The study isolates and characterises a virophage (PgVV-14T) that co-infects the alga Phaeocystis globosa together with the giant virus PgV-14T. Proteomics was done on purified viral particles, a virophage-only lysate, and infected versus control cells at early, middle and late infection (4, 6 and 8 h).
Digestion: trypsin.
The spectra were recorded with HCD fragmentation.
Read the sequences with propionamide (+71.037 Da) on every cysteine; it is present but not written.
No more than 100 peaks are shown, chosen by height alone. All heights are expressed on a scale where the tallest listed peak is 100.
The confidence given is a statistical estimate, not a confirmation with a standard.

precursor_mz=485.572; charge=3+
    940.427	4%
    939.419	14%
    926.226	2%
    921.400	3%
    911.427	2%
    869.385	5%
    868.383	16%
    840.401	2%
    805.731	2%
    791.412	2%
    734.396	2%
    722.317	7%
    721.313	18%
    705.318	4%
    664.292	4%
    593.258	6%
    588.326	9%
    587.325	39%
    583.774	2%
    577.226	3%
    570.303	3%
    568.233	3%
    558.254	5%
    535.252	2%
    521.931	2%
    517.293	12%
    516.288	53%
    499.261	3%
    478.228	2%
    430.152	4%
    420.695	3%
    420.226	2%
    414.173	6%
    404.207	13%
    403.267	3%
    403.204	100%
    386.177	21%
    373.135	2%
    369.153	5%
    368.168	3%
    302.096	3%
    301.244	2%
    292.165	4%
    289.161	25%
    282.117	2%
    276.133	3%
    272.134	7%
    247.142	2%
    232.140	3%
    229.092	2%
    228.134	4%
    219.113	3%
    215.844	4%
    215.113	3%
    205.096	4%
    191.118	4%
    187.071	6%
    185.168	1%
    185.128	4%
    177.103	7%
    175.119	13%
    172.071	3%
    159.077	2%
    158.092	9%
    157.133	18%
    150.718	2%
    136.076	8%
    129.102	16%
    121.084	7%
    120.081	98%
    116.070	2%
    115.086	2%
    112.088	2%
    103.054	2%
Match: YKGEDAGFAINGGR
Confidence: 90%
Not ruled out: KYGEDAGFAINGGR (5%)
These differ by one swap of neighbours.
Mods: none; Elemental formula: C63H95N19O21; Order not fixed by the main ion series: Y1-K2, G3-E4
Fragment matches, assuming the first:
175.12 y1 +R
232.14 y2 +G
289.16 y3 +G
403.20 y4 +N
516.29 y5 +I
587.33 y6 +A
734.40 y7 +F
791.41 y8 +G
292.17 b2 +YK
478.23 b4 +GE
593.26 b5 +D
664.29 b6 +A
721.31 b7 +G
868.38 b8 +F
939.42 b9 +A
583.77 b11(2+) +IN
158.09 y1-17
215.11 y2-17
272.13 y3-17
386.18 y4-17
499.26 y5-17
570.30 y6-17
921.40 b9-18
911.43 a9
157.13 internal AI-28
159.08 internal GE-28
172.07 internal NG
177.10 internal GF-28
185.13 internal AI
187.07 internal GE
191.12 internal FA-28
205.10 internal GF
219.11 internal FA
228.13 internal IN
229.09 internal NGG
276.13 internal AGF
302.10 internal GED
373.14 internal GEDA
112.09 R-17 immonium
120.08 F immonium
136.08 Y immonium
121.08 F immonium+i
404.21 y4+i
517.29 y5+i
588.33 y6+i
722.32 b7+i
869.39 b8+i
940.43 b9+i